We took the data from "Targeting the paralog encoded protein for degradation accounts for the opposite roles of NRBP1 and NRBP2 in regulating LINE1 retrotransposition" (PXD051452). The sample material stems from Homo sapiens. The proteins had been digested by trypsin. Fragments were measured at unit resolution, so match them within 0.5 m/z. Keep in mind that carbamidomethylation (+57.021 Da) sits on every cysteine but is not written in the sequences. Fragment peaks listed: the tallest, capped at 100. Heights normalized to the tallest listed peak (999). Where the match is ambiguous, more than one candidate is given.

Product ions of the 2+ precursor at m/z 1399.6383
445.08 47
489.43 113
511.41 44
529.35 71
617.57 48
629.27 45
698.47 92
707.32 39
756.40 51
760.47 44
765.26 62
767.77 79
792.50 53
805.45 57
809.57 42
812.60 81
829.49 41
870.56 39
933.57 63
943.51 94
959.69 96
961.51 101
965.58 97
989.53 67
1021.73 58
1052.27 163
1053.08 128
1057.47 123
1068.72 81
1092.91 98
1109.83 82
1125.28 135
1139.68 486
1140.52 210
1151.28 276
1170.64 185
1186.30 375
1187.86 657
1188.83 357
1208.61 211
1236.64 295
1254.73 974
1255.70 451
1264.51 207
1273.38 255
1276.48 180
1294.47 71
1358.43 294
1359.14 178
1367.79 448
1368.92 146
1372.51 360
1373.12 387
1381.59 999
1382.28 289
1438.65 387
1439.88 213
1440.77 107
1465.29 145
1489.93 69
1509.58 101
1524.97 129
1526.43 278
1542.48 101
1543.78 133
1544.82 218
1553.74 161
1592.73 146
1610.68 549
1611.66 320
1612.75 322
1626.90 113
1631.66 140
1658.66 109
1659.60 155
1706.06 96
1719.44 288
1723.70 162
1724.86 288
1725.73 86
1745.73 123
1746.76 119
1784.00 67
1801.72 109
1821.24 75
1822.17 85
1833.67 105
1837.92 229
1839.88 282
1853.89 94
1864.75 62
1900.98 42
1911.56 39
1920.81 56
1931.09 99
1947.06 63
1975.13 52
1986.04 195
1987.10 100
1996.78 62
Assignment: (ac)-LLEDGEDFNLGDALDSSNSM(ox)QTIQK 0.75
Measured neutral mass: 2797.262 Da
Labelled peaks: 489.43 y4+, 617.57 y5+, 933.57 a8+, 943.51 b8-H2O+, 961.51 b8+, 965.58 y8+, 1057.47 b9-H2O+, 1139.68 y10+, 1140.52 y10+ M+1, 1170.64 b10-H2O+, 1236.64 y11-H2O+, 1254.73 y11+, 1255.70 y11+ M+1, 1367.79 y12+, 1368.92 y12+ M+1, 1438.65 y13+, 1544.82 b14+, 1553.74 y14+, 1610.68 y15+, 1611.66 y15+ M+1, 1723.70 y16+, 1837.92 y17+